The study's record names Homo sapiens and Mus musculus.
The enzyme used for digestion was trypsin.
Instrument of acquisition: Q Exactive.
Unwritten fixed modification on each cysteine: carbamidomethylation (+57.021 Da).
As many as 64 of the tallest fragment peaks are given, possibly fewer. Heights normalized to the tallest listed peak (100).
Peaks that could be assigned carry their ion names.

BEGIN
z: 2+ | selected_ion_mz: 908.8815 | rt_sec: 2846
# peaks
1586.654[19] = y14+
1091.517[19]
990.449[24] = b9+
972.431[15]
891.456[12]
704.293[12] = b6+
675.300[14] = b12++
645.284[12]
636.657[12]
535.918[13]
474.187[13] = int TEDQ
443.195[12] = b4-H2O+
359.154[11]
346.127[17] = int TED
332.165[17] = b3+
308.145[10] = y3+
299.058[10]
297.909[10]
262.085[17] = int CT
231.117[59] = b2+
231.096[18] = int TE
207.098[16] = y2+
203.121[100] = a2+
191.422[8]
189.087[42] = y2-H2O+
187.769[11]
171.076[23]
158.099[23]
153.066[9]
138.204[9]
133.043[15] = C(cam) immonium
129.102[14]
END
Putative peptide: MVTEDQSKATEECTST [99%]
Molecular formula: C70H117N19O33S2
Explained intensity: 66%
Cleavages seen: 7 of 15
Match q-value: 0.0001
Protein's organism: Homo sapiens
Order not shown by the fragments: M1-V2, E4-Q6, S7-A9, T10-E12, S15-T16